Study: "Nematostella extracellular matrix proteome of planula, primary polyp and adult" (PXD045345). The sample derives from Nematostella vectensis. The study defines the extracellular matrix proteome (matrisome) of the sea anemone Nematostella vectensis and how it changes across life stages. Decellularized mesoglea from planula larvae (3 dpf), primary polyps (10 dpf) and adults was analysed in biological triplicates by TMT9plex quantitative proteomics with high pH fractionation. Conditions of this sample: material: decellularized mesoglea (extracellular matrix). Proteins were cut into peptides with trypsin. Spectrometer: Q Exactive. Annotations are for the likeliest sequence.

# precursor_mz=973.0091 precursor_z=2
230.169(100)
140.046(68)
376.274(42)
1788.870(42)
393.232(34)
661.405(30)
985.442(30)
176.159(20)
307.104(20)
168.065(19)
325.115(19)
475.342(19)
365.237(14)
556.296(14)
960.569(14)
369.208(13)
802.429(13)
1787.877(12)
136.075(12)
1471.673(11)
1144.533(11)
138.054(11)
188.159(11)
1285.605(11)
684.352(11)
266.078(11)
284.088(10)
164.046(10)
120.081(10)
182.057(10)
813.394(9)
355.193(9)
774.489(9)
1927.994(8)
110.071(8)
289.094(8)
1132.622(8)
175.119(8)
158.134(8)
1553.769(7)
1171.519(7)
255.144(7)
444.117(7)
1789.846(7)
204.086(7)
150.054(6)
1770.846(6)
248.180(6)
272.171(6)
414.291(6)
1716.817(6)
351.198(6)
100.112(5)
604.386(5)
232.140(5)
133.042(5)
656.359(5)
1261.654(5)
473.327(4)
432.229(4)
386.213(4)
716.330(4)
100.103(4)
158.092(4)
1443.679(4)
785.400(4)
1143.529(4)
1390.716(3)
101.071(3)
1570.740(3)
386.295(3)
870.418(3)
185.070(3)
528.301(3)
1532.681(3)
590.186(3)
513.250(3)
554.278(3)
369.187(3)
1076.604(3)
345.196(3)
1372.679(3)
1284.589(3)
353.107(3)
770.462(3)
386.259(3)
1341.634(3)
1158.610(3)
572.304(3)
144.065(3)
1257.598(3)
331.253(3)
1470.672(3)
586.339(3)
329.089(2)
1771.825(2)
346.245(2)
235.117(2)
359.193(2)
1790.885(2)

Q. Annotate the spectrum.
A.
ion	m/z
y1 +K(+229.16)	376.274
y2 +V	475.342
y3 +E	604.386
y4 +G	661.405
y5 +I	774.489
y6 +W	960.569
y8 +GD	1132.622
y9 +E	1261.654
b1 +(+229.16)-Y	393.232
b2 +Y	556.296
b3 +Q	684.352
b4 +E	813.394
b5 +G	870.418
b6 +D	985.442
b7 +W	1171.519
b9 +IG	1341.634
b10 +E	1470.672
y10-NH3	1372.679
a1	365.237
a2	528.301
a3	656.359
a4	785.400
a7	1143.529
imm. Q	101.071
imm. Y	136.075
intact tag	230.169

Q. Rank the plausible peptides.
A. (+229.16)-YYQEGDWIGEVK(+229.16)
Confidence: 99%

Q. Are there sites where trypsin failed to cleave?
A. Missed sites: 0.

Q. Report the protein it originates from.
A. Ion transport domain-containing protein (NEMVEDRAFT_v1g244083, A7SB70), residues 654 to 665.

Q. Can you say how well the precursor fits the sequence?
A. With a calculated m/z of 973.0090, the error comes to +0.1 ppm.